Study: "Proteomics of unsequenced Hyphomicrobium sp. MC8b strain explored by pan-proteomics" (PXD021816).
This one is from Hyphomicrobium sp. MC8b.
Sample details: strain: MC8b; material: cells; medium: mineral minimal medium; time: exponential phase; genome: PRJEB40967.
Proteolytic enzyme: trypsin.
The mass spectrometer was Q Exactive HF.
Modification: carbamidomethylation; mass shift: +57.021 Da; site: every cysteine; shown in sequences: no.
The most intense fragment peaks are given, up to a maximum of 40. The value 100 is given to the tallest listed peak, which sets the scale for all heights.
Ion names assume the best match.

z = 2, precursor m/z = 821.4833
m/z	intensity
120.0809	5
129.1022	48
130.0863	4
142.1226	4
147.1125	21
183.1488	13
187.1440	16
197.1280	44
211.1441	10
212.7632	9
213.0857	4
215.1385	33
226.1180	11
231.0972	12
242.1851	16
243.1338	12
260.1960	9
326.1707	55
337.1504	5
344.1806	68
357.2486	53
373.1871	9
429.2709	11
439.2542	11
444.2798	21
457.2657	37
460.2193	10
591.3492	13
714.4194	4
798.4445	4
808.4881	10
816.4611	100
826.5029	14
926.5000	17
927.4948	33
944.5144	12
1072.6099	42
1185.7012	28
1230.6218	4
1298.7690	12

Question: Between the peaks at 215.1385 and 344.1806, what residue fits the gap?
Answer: Delta = 129.0421; match: glutamate (E) (residue mass 129.0426).

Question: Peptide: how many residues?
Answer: 14 residues long.

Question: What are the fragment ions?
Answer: y1 = 147.1125, y2 = 260.1960, y3 = 357.2486, y4 = 444.2798, y5 = 591.3492, y7 = 816.4611, y8 = 944.5144, y9 = 1072.6099, y10 = 1185.7012, y11 = 1298.7690, y12²⁺ = 714.4194, b2 = 215.1385, b3 = 344.1806, b4 = 457.2657, b7 = 826.5029, y1-H2O = 129.1022, y1-NH3 = 130.0863, y2-H2O = 242.1851, y7-H2O = 798.4445, y8-H2O = 926.5000, y8-NH3 = 927.4948, b2-H2O = 197.1280, b3-H2O = 326.1707, b4-H2O = 439.2542, b7-H2O = 808.4881, a2 = 187.1440, a4 = 429.2709, PL-CO internal = 183.1488, PL internal = 211.1441, TE-H2O internal = 213.0857, QP internal = 226.1180, TE internal = 231.0972, EL internal = 243.1338, PQF internal = 373.1871, PQFS internal = 460.2193, F immonium = 120.0809

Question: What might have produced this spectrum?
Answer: LTELLKQPQFSPLK [confident, 99%]

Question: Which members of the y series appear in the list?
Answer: y1, y2, y3, y4, y5, y7, y8, y9, y10, y11 and y12.

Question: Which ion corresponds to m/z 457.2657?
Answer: m/z 457.2657, ion b4, the first 4 residues (LTEL), charge 1+.

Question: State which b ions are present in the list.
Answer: b2, b3, b4 and b7.

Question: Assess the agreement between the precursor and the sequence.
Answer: Calc. m/z 821.4823, error +1.2 ppm.